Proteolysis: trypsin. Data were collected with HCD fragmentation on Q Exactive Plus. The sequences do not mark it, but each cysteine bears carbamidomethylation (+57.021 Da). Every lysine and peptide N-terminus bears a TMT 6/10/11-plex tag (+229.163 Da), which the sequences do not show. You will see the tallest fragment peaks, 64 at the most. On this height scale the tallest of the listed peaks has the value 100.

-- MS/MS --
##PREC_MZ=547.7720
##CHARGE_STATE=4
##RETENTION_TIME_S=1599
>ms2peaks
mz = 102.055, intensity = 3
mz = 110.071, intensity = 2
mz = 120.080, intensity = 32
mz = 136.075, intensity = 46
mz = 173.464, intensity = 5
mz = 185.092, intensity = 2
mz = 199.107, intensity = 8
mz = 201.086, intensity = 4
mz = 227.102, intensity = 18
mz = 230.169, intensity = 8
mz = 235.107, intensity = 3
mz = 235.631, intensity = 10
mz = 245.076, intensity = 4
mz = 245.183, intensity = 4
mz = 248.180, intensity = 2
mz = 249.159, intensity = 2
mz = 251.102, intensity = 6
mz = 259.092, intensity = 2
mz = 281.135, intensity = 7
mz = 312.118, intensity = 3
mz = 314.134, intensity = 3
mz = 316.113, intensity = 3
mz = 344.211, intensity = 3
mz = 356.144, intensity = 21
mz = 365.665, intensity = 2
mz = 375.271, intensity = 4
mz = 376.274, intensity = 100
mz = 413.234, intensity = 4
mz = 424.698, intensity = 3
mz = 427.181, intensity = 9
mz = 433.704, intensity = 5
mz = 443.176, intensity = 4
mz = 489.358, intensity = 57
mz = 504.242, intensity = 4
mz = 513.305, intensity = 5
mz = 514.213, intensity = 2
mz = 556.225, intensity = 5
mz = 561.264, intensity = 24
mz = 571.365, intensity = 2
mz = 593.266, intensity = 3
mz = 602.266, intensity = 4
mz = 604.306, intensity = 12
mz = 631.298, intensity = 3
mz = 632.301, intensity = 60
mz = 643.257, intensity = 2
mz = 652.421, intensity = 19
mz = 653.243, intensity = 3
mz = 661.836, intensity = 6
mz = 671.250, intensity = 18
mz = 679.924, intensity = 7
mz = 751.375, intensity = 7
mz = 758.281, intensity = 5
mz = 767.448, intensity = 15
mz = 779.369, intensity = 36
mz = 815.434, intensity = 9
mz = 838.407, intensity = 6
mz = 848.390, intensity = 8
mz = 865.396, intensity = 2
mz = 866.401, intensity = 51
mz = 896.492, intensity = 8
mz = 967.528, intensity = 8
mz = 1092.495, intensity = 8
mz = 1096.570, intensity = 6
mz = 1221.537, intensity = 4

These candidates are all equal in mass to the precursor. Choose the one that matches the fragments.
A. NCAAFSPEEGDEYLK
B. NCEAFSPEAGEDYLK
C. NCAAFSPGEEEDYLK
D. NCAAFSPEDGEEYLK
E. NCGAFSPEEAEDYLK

E - NCGAFSPEEAEDYLK.

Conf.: confident
Ions assigned: 376.274 is y1, 489.358 is y2, 245.183 is y2(2+), 652.421 is y3, 767.448 is y4, 896.492 is y5, 967.528 is y6, 1096.570 is y7, 661.836 is y9(2+), 344.211 is b1, 504.242 is b2, 561.264 is b3, 632.301 is b4, 779.369 is b5, 866.401 is b6, 1092.495 is b8, 1221.537 is b9, 604.306 is y8-H2O(2+), 848.390 is b6-H2O, 751.375 is a5, 838.407 is a6, 185.092 is internal SP, 199.107 is internal PE-CO, 201.086 is internal EA, 227.102 is internal PE, 235.107 is internal FS, 245.076 is internal ED, 259.092 is internal EE, 314.134 is internal SPE, 316.113 is internal AED, 356.144 is internal PEE, 427.181 is internal PEEA, 443.176 is internal SPEE, 556.225 is internal PEEAE, 671.250 is internal PEEAED, 102.055 is imm. E, 120.080 is imm. F, 136.075 is imm. Y, 230.169 is cleaved tag